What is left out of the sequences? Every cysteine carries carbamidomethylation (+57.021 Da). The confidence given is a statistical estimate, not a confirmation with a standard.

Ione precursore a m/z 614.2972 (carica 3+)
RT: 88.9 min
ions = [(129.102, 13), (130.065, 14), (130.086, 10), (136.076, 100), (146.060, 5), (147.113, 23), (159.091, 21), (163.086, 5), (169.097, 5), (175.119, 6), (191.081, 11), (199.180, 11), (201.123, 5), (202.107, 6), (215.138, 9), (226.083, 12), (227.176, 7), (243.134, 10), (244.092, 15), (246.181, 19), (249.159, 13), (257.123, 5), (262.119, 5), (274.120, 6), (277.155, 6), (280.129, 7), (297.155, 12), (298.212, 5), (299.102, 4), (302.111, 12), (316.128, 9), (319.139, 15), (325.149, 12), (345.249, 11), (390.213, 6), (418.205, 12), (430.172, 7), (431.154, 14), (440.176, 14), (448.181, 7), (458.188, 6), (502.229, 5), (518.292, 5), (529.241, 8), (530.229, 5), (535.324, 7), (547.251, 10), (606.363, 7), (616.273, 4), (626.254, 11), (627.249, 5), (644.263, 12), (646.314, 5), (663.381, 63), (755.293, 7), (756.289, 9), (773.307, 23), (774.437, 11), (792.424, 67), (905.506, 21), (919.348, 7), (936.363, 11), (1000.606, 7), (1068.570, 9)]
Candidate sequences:
- ENVDWEYLEGAW[Trp->Kynurenin]VVK (probable)
PTMs: oxidation to kynurenine on W12; Formula: C85H121N19O27; Mass error: +1.0 ppm; Matched intensity: 78%; Bond coverage: 12 of 14; From protein: Adhesin domain-containing protein (Esi_0024_0144, D8LJ91); Observed mass: 1839.870 Da; Stretches of unproven order: E1-N2, V3-D4
Peak identities: 147.113: y1+ | 246.181: y2+ | 345.249: y3+ | 535.324: y4+ | 606.363: y5+ | 663.381: y6+ | 792.424: y7+ | 905.506: y8+ | 1068.570: y9+ | 244.092: b2+ | 458.188: b4+ | 644.263: b5+ | 773.307: b6+ | 936.363: b7+ | 129.102: y1-H2O+ | 130.086: y1-NH3+ | 518.292: y4-NH3+ | 226.083: b2-H2O+ | 325.149: b3-H2O+ | 440.176: b4-H2O+ | 626.254: b5-H2O+ | 755.293: b6-H2O+ | 756.289: b6-NH3+ | 919.348: b7-NH3+ | 616.273: a5+ | 215.138: int. LE-CO | 243.134: int. LE | 249.159: int. YL-CO | 262.119: int. AW[Trp->Kynurenin] | 274.120: int. DW-CO | 277.155: int. YL | 302.111: int. DW | 316.128: int. WE | 319.139: int. GAW[Trp->Kynurenin] | 418.205: int. GAW[Trp->Kynurenin]V | 431.154: int. DWE | 448.181: int. EGAW[Trp->Kynurenin] | 136.076: imm Y | 159.091: imm W

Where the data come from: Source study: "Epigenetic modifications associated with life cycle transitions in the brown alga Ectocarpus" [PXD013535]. Species sampled: Ectocarpus siliculosus. Sample details: strain: Ec32; material: histones from isolated nuclei; extract: acid-extracted histones, SDS-PAGE gel band, protease digest. Proteins were subjected to digestion with trypsin. The measurements used Q Exactive HF-X as the mass spectrometer and HCD for fragmentation.